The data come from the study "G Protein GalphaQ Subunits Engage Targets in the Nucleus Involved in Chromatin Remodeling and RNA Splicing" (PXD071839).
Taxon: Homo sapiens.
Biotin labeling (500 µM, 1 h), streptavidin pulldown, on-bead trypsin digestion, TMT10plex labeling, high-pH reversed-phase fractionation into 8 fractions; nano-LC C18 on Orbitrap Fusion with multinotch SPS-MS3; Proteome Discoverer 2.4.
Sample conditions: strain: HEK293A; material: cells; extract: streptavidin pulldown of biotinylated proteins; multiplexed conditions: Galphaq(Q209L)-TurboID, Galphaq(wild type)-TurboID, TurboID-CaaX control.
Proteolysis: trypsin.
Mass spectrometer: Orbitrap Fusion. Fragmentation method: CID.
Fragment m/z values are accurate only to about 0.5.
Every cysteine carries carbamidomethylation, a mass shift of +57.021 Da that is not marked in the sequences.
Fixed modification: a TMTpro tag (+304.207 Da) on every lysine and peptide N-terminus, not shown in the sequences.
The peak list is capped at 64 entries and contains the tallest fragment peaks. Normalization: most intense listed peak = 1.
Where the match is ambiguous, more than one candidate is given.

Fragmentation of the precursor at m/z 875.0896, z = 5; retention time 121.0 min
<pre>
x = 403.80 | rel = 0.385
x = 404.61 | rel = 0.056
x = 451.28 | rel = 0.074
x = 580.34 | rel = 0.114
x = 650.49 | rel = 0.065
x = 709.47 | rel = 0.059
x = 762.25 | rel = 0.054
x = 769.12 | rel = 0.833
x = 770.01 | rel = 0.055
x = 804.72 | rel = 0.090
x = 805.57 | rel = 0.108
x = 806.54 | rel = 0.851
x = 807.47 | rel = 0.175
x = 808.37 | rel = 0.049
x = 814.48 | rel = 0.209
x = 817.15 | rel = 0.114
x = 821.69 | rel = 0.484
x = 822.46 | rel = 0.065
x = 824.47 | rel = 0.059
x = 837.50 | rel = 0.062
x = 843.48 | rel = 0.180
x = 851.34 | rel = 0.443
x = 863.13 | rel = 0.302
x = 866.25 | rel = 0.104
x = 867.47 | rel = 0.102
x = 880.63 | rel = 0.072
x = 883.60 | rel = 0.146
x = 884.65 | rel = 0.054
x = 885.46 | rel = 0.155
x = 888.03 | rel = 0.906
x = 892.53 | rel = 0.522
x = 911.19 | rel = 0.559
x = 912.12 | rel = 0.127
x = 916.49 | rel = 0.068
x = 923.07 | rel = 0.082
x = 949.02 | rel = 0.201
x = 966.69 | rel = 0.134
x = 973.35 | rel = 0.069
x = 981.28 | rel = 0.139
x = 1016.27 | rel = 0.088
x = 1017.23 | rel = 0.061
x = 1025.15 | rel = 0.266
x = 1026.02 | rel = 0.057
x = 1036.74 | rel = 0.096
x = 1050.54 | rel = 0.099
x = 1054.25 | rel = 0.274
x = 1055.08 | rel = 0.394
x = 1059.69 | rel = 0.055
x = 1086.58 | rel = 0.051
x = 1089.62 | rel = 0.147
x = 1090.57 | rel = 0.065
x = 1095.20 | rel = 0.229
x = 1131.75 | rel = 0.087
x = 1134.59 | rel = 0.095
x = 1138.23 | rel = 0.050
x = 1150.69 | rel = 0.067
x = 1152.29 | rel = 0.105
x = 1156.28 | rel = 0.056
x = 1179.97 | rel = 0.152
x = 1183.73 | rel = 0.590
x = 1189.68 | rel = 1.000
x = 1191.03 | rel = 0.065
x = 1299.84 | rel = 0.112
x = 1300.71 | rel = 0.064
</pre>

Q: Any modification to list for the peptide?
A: No, none.

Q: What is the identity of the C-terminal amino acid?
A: K, lysine.

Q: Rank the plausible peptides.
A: MSSTIFSTGGKDPLSANHSLKPLPSVPEEK (prob. 99%)

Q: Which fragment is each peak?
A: y(4)^2+ at 403.80 | y(1) at 451.28 | y(2) at 580.34 | y(9)^2+ at 650.49 | y(3) at 709.47 | y(4) at 806.54 | y(4) isotope at 807.47 | b(18)^3+ at 814.48 | b(5) at 824.47 | b(19)^3+ at 843.48 | y(18)^3+ at 851.34 | b(12)^2+ at 911.19 | y(11)^2+ at 923.07 | y(12)^2+ at 966.69 | b(14)^2+ at 1016.27 | b(21)^3+ at 1025.15 | b(15)-H2O^2+ at 1050.54 | b(15)^2+ at 1059.69 | y(7) at 1089.62 | y(7) isotope at 1090.57 | b(16)^2+ or b(23)^3+ at 1095.20 | y(24)^3+ at 1134.59 | b(17)^2+ at 1152.29 | y(25)^3+ at 1183.73 | b(26)^3+ at 1189.68 | y(9) at 1299.84 | y(9) isotope at 1300.71

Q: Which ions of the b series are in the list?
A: b5, b12, b14, b15, b17, b18, b19, b21 and b26.

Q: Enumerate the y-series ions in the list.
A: y1, y2, y3, y4, y7, y9, y11, y12, y18, y24 and y25.

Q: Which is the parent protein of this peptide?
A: Serine/threonine-protein kinase PAK 2 (PAK2, Q13177), residues 18 to 47.